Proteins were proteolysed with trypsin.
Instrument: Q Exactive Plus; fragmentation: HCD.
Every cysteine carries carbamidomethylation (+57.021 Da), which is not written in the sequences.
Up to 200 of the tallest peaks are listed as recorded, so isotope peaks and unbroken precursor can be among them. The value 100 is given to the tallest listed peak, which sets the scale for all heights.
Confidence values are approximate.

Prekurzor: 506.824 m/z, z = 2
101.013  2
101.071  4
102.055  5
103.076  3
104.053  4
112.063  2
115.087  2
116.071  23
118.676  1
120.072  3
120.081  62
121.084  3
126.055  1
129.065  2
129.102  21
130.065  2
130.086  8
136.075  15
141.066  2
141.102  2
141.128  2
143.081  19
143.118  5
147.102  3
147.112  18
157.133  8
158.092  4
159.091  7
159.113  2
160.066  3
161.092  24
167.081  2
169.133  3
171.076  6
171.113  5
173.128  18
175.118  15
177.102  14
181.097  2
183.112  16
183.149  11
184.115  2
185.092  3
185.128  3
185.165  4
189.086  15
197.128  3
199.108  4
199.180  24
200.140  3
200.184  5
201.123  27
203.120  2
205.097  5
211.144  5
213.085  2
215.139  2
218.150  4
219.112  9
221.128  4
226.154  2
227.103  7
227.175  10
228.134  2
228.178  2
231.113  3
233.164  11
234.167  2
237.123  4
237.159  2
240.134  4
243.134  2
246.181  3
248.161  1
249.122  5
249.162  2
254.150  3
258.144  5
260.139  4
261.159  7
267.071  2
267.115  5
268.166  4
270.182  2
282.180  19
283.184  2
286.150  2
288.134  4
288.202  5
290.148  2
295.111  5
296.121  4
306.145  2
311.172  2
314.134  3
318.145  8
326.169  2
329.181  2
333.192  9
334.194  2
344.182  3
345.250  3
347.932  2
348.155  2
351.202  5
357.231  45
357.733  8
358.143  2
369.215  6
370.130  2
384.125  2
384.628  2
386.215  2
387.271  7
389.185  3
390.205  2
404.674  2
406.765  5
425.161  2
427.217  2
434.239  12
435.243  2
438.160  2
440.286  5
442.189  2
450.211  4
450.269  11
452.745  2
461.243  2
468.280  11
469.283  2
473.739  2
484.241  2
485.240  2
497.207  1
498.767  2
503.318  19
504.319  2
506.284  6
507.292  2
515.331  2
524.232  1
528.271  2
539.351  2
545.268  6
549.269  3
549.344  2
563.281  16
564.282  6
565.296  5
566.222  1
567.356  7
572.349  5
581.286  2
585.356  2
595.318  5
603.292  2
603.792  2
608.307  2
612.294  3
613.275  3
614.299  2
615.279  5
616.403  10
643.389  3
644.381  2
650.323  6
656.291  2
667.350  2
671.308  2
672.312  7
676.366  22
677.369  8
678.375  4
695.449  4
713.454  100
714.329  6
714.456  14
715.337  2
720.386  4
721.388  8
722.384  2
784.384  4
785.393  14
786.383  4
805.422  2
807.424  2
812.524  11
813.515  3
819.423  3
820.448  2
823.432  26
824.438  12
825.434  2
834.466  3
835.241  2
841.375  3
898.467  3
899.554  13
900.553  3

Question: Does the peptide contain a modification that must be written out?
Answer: No, none.

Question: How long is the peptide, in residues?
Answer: It contains 10 residues.

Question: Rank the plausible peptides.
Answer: {"ISVPIGTVVK": "99%"}

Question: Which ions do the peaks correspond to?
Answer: {"147.11": "y1", "246.18": "y2", "345.25": "y3", "503.32": "y5", "616.40": "y6", "713.45": "y7", "357.23": "y7++", "812.52": "y8", "406.77": "y8++", "899.55": "y9", "201.12": "b2", "129.10": "y1-H2O", "130.09": "y1-NH3", "695.45": "y7-H2O", "183.11": "b2-H2O", "282.18": "b3-H2O", "549.34": "b6-H2O", "173.13": "a2", "268.17": "int. PIG", "369.22": "int. PIGT", "468.28": "int. PIGTV", "184.12": "b2-H2O isotope", "283.18": "b3-H2O isotope", "357.73": "y7++ isotope", "469.28": "int. PIGTV isotope", "504.32": "y5 isotope", "714.46": "y7 isotope", "900.55": "y9 isotope"}
Likely also present: KEPEMPELAFEAK, 3+, precursor 506.92. Ions: y2 218.15, b2 258.14, b4 484.24, y5 565.30, b5 615.28, y7 807.42, b7 841.38